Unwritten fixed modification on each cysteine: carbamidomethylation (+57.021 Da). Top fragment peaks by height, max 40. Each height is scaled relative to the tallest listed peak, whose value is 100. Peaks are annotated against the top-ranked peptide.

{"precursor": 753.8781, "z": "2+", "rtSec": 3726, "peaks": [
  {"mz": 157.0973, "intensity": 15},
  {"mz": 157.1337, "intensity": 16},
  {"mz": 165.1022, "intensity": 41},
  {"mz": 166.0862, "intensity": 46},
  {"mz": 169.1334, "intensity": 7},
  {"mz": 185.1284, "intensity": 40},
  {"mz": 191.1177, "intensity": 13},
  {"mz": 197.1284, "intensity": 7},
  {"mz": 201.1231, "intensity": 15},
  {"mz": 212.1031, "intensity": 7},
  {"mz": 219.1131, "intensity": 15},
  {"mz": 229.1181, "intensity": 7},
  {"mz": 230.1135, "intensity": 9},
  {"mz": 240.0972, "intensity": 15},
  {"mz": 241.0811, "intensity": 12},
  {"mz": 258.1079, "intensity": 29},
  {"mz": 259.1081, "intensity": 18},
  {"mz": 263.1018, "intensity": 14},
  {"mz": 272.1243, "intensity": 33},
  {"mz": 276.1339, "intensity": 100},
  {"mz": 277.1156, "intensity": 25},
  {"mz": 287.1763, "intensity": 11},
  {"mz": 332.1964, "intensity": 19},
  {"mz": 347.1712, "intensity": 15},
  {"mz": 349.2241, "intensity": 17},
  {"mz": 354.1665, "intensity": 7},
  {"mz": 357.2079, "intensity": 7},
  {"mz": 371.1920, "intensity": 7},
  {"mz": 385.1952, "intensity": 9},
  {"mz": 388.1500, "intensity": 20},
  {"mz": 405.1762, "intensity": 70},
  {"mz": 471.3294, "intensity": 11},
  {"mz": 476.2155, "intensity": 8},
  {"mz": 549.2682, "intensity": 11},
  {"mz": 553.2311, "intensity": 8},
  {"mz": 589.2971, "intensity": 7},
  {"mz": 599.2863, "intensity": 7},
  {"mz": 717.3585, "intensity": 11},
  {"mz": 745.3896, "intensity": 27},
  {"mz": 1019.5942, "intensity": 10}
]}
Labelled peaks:
549.2682  y5
745.3896  y7 +PV
157.0973  b2 +GV
272.1243  b3 +D
Best match: GVDIVYDPVGMVDK (0.90)
Modified residues: none; Formula: C67H107N15O22S; Theoretical neutral mass: 1505.7436 Da; Share of listed intensity explained: 11%; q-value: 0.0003; Source protein: thioredoxin-disulfide reductase (NADPH) (MMYC01_205012, A0A175W129); Protein's organism: Madurella mycetomatis; Order not shown by the fragments: G1-V2, I4-D7, P8-V9, G10-K14

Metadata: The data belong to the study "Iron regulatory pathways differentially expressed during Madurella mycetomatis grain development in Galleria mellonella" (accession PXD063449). This one is from Madurella mycetomatis. Conditions of this sample: strain: MM55; material: mycelia; treatment: iron limitation; time: 7 days; medium: iron-deplete yeast nitrogen base with glucose and glutamine, pH 6.5; extract: SDS lysate, FASP tryptic digest. The peptides come from proteins digested with trypsin. Acquisition: HCD on Q Exactive.